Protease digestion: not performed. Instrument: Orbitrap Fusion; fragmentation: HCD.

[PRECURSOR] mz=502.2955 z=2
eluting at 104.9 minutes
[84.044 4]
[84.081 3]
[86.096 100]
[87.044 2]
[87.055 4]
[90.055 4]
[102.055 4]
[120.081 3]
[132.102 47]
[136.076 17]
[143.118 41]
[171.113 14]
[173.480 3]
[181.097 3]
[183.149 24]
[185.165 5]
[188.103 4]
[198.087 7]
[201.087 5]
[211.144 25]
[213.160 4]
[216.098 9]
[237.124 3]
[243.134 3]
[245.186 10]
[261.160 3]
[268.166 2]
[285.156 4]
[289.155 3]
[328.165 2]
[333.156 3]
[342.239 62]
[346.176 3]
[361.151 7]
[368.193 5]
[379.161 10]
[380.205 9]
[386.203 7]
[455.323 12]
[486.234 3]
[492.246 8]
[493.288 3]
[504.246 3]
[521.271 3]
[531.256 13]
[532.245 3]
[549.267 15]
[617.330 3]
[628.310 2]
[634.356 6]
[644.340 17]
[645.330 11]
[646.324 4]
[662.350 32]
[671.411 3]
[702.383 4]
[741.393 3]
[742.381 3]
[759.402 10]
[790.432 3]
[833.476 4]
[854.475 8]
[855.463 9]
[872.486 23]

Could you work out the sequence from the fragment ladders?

The precursor's neutral mass is 1002.576 Da, given m/z 502.2955 and charge 2+.

y series, reading in from the C-terminus, initial value water plus a proton (19.018):
y1 132.102: +113.084 = L/I
y2 245.186: +113.084 = L/I
y3 342.239: +97.053 = P
y4 455.323: +113.084 = L/I
y 833.476: +378.153 = a gap, not read here
Between the last y ion and the whole peptide (MH+): 170.11 = maybe A + V, or G + L/I; order not shown

b-ion series, N-terminus onward, starting at 1.007 (a proton):
b2 171.113: +170.106 = maybe A + V, or G + L/I; order not shown
b3 285.156: +114.043 = N
b4 386.203: +101.047 = T
b5 549.267: +163.064 = Y
b6 662.350: +113.083 = L/I
b7 759.402: +97.052 = P
b8 872.486: +113.084 = L/I
Subtract the last b ion from the whole peptide (MH+, less water): 113.09 = L/I

The steps fix [170.106]NTYLPLL, where a mass stands for residues that they leave open. Mass does not tell L from I, so L stands for either.

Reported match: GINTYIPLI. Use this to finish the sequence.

170.106 Da is GI, whose residues add up to 170.106.
Whole peptide: calculated 1002.575 Da, measured 1002.576.

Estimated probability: 99%
Marked peaks: imm(L/I) at 86.096, y3 at 342.239, y1 at 132.102, a2 at 143.118, b6 at 662.350, int IP at 211.144, int IP-CO at 183.149, b8 at 872.486, b6-H2O at 644.340, imm(Y) at 136.076, b5 at 549.267, b2 at 171.113, b5-H2O at 531.256, y4 at 455.323, b6-NH3 at 645.330, int NTY at 379.161, b7 at 759.402, y2 at 245.186, int NT at 216.098, b8-NH3 at 855.463, b8-H2O at 854.475, int INTY at 492.246, int NT-H2O at 198.087, int NTY-H2O at 361.151, b4 at 386.203, a6 at 634.356, b4-H2O at 368.193, y7 at 833.476, b3 at 285.156, imm(N) at 87.055, int NT-CO at 188.103, precursor-H2O(2+) at 493.288, a5 at 521.271, b5-NH3 at 532.245, b7-NH3 at 742.381, b7-H2O at 741.393